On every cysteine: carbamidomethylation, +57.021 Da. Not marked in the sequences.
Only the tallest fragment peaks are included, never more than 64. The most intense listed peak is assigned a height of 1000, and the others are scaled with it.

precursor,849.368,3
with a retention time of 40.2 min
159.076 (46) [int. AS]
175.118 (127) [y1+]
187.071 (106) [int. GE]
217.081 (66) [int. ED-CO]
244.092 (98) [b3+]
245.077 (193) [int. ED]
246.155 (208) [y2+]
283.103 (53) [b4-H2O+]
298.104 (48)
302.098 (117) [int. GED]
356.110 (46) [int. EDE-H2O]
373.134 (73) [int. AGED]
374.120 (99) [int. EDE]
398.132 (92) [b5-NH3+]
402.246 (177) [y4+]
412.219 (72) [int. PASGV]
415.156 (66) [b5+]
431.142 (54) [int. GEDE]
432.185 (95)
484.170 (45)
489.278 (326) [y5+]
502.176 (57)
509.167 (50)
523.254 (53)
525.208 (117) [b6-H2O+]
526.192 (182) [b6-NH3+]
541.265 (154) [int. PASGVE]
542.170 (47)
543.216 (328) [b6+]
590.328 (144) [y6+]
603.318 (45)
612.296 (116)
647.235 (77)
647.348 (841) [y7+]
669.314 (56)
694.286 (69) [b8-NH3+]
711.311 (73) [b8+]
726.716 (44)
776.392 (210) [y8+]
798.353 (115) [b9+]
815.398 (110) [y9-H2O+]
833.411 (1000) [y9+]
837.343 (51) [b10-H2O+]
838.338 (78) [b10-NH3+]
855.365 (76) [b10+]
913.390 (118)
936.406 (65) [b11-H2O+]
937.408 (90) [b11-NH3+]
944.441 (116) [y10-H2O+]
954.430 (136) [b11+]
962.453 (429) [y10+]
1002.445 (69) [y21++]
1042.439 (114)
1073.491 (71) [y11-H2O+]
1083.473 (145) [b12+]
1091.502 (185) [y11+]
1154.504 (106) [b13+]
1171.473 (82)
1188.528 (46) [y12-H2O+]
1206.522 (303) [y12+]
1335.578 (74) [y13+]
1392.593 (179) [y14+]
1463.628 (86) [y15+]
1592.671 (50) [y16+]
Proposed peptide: DGAGNQPASGVEAGEDEEGEGTSGVAR (very high, 99%)
Formula: C99H156N32O47; Calculated monoisotopic mass: 2545.0801 Da; Explained intensity: 88%; Cleavages seen: 21 of 26; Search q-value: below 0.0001; Order not fixed by the main ion series: D1-A3, G4-N5, P7-A8, G24-V25

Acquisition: The sample was taken from Toxoplasma gondii ME49. Recorded for this sample: strain: ME49; extract: in-gel tryptic digest. Proteolysis: trypsin. Spectra were acquired on Orbitrap Eclipse.